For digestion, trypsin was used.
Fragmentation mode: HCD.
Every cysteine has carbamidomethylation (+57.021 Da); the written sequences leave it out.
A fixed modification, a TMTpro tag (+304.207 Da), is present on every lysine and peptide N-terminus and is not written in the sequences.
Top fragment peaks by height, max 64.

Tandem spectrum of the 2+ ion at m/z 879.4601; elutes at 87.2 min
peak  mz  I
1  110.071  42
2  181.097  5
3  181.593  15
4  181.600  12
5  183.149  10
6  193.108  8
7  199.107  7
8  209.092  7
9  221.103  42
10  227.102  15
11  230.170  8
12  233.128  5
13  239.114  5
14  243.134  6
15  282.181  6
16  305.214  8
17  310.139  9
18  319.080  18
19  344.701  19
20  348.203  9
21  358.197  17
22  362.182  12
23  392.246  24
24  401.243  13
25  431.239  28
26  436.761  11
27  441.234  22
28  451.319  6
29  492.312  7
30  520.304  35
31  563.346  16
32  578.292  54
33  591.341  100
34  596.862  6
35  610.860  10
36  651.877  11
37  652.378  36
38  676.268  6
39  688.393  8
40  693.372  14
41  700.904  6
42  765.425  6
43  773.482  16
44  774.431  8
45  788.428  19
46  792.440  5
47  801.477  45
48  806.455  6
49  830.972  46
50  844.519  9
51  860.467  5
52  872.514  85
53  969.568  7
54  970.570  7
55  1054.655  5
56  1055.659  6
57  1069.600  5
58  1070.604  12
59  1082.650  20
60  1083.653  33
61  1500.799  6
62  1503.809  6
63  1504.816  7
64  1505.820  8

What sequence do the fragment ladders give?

The precursor ion at m/z 879.4601 carries charge 2+, so its neutral mass is 1756.906 Da.

Beginning at a proton (1.007), read the b ions from the N-terminus:
b1 392.246: +391.239 = S with the terminal +304.21
b2 520.304: +128.058 = Q
b3 591.341: +71.037 = A
b4 688.393: +97.052 = P
b5 801.477: +113.084 = L/I
b6 872.514: +71.037 = A
b7 969.568: +97.054 = P
b8 1082.650: +113.082 = L/I
The gap from the last b ion to the whole peptide (MH+, less water) is 657.25, which corresponds to a stretch of undetermined residues

Sequence with mass gaps: SQAPLAPL[657.25]. Each L may be isoleucine.

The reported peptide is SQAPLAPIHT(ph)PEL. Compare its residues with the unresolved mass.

- HT(ph)PEL: calculated 657.252, observed 657.25
Peptide mass: 1756.909 Da (calculated).

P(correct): 0.99
Assignments: 591.341: b3; 872.514: b6; 578.292: y5-H3PO4; 801.477: b5; 110.071: imm(H); 520.304: b2; 392.246: b1; 441.234: y4-H3PO4; 1082.650: b8; 788.428: y7-H3PO4; 319.080: internal-HT(ph); 358.197: y3; 563.346: a3; 773.482: a5; 227.102: internal-PE; 651.877: b10-H3PO4 2+; 844.519: a6; 348.203: internal-PIH; 305.214: tag ion; 688.393: b4; 970.570: b7 isotope; 209.092: internal-PE-H2O; 492.312: a2; 199.107: internal-PE-CO; 969.568: b7; 282.181: internal-APL; 1055.659: a8 isotope; 676.268: y5; 243.134: y2-H2O; 1069.600: y10-H3PO4; 1054.655: a8